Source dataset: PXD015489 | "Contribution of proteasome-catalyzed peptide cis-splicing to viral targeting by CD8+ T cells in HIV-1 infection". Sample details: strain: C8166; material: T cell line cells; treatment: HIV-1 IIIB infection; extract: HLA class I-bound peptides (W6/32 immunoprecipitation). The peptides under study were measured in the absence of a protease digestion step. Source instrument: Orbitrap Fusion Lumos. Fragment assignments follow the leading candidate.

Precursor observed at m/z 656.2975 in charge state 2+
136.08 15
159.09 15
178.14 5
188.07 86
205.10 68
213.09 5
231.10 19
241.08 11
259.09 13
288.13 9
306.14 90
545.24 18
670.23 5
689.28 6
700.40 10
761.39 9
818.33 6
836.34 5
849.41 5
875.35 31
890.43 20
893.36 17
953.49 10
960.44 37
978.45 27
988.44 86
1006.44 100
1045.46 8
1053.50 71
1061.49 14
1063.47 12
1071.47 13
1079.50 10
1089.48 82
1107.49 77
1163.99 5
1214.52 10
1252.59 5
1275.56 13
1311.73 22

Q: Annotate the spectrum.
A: {"205.10": "y1", "306.14": "y2", "761.39": "y6", "890.43": "y7", "1053.50": "y8", "259.09": "b2", "836.34": "b6", "893.36": "b7", "1006.44": "b8", "1107.49": "b9", "288.13": "y2-H2O", "241.08": "b2-H2O", "689.28": "b5-H2O", "818.33": "b6-H2O", "875.35": "b7-H2O", "988.44": "b8-H2O", "1089.48": "b9-H2O", "545.24": "b9-H2O²⁺", "231.10": "a2", "978.45": "a8", "1079.50": "a9", "136.08": "imm. Y", "159.09": "imm. W"}

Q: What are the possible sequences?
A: EEYEREGITW (99%)

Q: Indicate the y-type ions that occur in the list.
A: y1, y2, y6, y7 and y8.

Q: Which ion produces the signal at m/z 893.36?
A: mz=893.36; ion=b7; description=the first 7 residues (EEYEREG), charge 1+

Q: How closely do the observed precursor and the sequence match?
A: The calculated m/z comes out at 656.2962, for an error of +1.9 ppm.

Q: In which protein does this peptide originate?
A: Unconventional myosin-Ig (MYO1G, B0I1T2), residues 433 to 442.